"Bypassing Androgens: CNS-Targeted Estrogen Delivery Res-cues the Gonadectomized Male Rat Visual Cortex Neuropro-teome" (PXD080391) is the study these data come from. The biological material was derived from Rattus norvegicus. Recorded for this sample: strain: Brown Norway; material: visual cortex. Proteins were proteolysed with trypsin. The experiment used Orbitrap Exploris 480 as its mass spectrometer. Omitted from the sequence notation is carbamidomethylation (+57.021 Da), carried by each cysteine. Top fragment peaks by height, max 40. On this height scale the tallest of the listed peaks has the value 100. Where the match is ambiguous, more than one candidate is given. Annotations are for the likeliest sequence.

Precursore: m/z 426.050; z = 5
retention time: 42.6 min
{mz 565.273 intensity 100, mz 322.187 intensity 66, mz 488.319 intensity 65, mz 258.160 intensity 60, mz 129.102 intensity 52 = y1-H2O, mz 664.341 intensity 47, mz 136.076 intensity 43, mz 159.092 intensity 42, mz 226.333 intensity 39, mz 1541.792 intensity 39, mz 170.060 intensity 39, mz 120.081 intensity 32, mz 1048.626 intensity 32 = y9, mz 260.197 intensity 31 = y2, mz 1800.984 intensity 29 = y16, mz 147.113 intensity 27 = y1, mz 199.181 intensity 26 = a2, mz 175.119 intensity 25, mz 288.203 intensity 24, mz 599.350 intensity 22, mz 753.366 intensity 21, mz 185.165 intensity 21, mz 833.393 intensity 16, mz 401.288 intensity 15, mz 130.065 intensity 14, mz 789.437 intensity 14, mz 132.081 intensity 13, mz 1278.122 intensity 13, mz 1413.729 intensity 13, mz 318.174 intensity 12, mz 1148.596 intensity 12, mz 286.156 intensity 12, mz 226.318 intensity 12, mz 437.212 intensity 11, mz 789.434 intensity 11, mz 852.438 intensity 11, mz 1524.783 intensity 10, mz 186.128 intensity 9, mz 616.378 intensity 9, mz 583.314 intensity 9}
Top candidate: ILVQARPGQDIRPIGHDIK, tentative